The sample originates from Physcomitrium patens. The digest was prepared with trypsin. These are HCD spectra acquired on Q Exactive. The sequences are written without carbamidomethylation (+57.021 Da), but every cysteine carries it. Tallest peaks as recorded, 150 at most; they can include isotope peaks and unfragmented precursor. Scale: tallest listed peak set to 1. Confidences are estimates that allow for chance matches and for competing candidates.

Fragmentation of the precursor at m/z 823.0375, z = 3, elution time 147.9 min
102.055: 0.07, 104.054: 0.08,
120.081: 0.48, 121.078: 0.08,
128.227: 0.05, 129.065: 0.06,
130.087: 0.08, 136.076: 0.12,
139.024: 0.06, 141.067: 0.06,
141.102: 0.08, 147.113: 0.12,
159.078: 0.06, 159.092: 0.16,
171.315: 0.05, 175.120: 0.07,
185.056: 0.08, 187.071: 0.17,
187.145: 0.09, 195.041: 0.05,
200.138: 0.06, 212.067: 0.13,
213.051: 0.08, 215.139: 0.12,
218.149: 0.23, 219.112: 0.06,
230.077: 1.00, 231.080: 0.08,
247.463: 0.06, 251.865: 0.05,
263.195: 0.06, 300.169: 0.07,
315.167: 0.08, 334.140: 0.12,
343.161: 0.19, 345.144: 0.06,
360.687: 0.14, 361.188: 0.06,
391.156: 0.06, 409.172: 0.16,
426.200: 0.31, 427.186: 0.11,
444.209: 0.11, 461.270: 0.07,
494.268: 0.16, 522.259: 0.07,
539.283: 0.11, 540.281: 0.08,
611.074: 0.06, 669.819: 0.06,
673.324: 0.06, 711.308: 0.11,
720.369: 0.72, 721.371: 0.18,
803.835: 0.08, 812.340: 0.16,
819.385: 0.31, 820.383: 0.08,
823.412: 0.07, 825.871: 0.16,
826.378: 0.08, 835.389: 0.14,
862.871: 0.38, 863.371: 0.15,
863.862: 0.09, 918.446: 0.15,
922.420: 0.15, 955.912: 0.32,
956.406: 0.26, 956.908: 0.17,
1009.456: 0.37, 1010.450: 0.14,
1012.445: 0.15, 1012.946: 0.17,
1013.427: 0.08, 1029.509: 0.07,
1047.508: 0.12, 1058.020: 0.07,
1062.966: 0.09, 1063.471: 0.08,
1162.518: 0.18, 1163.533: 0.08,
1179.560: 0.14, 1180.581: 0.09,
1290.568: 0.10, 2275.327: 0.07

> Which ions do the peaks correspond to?
y1 147.113 | y2 218.149 | y4 461.270 | y8 819.385 | y9 918.446 | y10 1047.508 | y11 1162.518 | y12 1290.568 | y13^2 711.308 | y15^2 812.340 | y16^2 862.871 | y17^2 955.912 | y18^2 1012.445 | y19^2 1062.966 | b2 230.077 | b3 343.161 | b4 444.209 | y1-NH3 130.087 | y2-H2O 200.138 | y6-H2O 673.324 | y15-NH3^2 803.835 | b2-H2O 212.067 | b2-NH3 213.051 | b4-H2O 426.200 | b4-NH3 427.186 | b5-H2O 539.283 | a3 315.167 | internal-GA 129.065 | internal-AD 187.071 | internal-LT-CO 187.145 | internal-LT 215.139 | internal-LW 300.169 | E immonium 102.055 | M immonium 104.054 | W immonium 159.092 | b2 iso1 231.080 | b5-H2O iso1 540.281 | y8 iso1 820.383 | y16^2 iso1 863.371 | y17^2 iso1 956.406 | y17^2 iso2 956.908 | y18^2 iso1 1012.946 | y19^2 iso1 1063.471

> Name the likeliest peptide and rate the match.
1. DNLTLWTSDMQDEVGADDKDAK (confidence 99%)

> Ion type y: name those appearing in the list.
y1, y2, y4, y8, y9, y10, y11, y12, y13, y15, y16, y17, y18 and y19.

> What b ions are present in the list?
b2, b3 and b4.

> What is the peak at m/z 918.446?
m/z 918.446 is due to y9, that is, the last 9 residues (VGADDKDAK), charge 1+.